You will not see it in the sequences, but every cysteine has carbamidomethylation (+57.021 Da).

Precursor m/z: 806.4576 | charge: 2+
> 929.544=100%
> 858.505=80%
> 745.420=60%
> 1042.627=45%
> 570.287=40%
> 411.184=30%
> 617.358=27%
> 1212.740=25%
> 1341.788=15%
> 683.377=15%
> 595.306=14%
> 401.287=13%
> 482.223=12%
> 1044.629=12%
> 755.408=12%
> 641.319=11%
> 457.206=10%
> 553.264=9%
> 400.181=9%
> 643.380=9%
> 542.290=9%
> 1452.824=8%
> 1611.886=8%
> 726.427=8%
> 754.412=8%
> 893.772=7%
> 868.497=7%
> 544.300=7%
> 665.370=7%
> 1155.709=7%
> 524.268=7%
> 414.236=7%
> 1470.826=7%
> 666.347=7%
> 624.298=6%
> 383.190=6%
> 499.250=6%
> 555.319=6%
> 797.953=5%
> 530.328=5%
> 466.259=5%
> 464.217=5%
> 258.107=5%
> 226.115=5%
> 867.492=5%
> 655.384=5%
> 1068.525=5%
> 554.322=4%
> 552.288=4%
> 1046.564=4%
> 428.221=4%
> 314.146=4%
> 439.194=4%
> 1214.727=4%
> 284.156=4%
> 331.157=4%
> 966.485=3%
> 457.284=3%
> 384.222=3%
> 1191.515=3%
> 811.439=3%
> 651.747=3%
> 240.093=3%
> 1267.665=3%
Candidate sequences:
- AAQEGLLALQSELLR: 99%
PTMs: none | Elemental formula: C70H122N20O23 | Monoisotopic mass: 1610.8992 Da | Precursor error: +0.9 ppm | Explained intensity: 68% | Cleavages seen: 10 of 14 | Precursor neutral mass: 1610.901 Da | Residues whose order the peaks leave open: A1-Q3, L13-R15
Ion assignments: {"929.544": "y8", "858.505": "y7", "745.420": "y6", "1042.627": "y9", "570.287": "b6", "617.358": "y5", "1212.740": "y11", "1341.788": "y12", "683.377": "b7", "401.287": "y3", "457.206": "b5", "553.264": "b6-NH3", "400.181": "b4", "542.290": "a6", "1452.824": "y13-NH3", "726.427": "y13-H2O++", "754.412": "b8", "665.370": "b7-H2O", "1155.709": "y10", "666.347": "b7-NH3", "797.953": "prec-NH3++", "530.328": "y4", "258.107": "int. QE", "867.492": "b9", "552.288": "b6-H2O", "439.194": "b5-H2O"}

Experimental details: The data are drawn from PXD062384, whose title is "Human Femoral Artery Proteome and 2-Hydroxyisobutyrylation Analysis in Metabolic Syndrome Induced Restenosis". Sample: Homo sapiens. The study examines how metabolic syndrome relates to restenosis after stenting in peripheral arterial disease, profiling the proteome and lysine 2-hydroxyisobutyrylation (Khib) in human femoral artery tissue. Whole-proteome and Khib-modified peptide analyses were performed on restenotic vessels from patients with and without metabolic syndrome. The protease here was trypsin. Instrument for these spectra: timsTOF Pro. Peaks come from MaxQuant's processed lists, in which most multiply charged fragments are given as 1+.